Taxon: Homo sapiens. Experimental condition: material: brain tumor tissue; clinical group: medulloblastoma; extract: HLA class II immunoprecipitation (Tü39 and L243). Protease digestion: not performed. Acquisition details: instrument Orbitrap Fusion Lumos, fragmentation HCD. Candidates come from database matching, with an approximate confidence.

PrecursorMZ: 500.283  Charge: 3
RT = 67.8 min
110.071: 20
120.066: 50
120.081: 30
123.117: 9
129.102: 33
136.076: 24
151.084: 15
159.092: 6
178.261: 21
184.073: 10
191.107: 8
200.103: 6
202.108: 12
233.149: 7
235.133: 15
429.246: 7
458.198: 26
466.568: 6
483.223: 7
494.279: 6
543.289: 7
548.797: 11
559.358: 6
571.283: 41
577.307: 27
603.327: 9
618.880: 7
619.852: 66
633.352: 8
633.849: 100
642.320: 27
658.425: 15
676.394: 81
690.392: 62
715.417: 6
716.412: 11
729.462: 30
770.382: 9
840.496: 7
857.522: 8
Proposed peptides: {"DRDAIAQAVRGLIT": "99%"}
Modified residues: none
Theoretical neutral mass: 1497.8263 Da
Explained intensity: 52%
Backbone bonds with an ion: 10 of 13
Protein's organism: Homo sapiens
Observed mass: 1497.827 Da
Interpreted peaks: 120.066 y1, 233.149 y2, 559.358 y5, 658.425 y6, 729.462 y7, 857.522 y8, 458.198 b4, 571.283 b5, 642.320 b6, 770.382 b7, 548.797 b10^2, 577.307 b11^2, 633.849 b12^2, 690.392 b13^2, 840.496 y8-NH3, 543.289 a5, 494.279 parent-H2O^3, 200.103 internal-AQ